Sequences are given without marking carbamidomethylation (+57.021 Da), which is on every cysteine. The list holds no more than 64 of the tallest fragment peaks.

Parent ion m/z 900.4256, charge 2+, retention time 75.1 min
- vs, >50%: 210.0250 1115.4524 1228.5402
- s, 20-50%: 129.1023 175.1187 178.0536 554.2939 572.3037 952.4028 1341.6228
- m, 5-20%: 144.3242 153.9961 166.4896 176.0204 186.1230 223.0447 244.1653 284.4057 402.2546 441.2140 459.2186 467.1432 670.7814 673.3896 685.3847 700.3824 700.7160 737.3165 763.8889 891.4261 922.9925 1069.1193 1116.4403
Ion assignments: 175.12: y1 +R; 737.32: y6; 952.40: y8 +SQ; 1115.45: y9 +Y; 1228.54: y10 +L; 1341.62: y11 +I; 459.22: b5; 572.30: b6 +I; 685.38: b7 +L; 441.21: b5-H2O; 554.29: b6-H2O; 891.43: p-H2O²⁺; 186.12: int. GK
Call: TGDGKILYSQCGDVMR
Confidence: 0.90
PTMs: only the fixed ones
Chemical formula: C74H122N22O26S2
Calculated mass: 1798.8342 Da
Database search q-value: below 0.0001
Stretches of unproven order: T1-K5, S9-Q10, C11-M15

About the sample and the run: The study covers Homo sapiens and Mus musculus. enzyme=trypsin. MS used: Q Exactive.